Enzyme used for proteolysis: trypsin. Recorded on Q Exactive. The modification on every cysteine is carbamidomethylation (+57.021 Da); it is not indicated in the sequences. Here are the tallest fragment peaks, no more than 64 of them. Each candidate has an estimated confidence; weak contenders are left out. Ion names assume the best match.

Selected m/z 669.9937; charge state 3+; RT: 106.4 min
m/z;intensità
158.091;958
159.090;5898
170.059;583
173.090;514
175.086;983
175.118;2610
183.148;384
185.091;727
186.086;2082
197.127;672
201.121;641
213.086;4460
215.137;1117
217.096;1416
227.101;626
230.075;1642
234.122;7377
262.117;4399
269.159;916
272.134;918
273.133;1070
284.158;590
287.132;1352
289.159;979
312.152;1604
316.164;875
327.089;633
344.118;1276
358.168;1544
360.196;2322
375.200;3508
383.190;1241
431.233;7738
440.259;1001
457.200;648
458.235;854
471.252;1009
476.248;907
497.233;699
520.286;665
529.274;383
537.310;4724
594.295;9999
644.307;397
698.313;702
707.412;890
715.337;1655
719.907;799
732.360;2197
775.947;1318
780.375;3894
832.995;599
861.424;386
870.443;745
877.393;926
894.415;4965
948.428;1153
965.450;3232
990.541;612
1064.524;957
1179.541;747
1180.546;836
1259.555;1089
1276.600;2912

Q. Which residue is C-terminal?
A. That is arginine (R).

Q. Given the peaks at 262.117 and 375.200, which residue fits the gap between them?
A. Gap: 113.083 | Match: leucine or isoleucine (L/I) | Residue mass: 113.084

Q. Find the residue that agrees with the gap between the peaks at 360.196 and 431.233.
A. The separation is 71.037, consistent with alanine (A) at residue mass 71.037.

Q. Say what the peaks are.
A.
* 175.118 = y1
* 289.159 = y2
* 360.196 = y3
* 431.233 = y4
* 594.295 = y5
* 780.375 = y6
* 894.415 = y7
* 965.450 = y8
* 1064.524 = y9
* 1179.541 = y10
* 1276.600 = y11
* 262.117 = b2
* 375.200 = b3
* 476.248 = b4
* 732.360 = b7
* 158.091 = y1-NH3
* 272.134 = y2-NH3
* 877.393 = y7-NH3
* 948.428 = y8-NH3
* 458.235 = b4-H2O
* 529.274 = b5-H2O
* 715.337 = b7-NH3
* 234.122 = a2
* 173.090 = int TA
* 185.091 = int PD-CO
* 186.086 = int AN
* 197.127 = int LT-H2O
* 213.086 = int PD
* 215.137 = int LT
* 287.132 = int TAN
* 312.152 = int PDV
* 358.168 = int TANA
* 383.190 = int APDV
* 497.233 = int PDVAN
* 159.090 = immonium W
* 1180.546 = y10+i

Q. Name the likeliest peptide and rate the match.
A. NFLTANAPDVANWYAANR, probability 99%

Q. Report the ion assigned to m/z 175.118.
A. The peak at m/z 175.118 belongs to y1, i.e. the last residue (R), charge 1+.

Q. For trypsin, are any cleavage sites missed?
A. No, none.

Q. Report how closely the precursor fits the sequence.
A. The expected m/z is 669.9939, making the error -0.3 ppm.

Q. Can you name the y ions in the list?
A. y1, y2, y3, y4, y5, y6, y7, y8, y9, y10 and y11.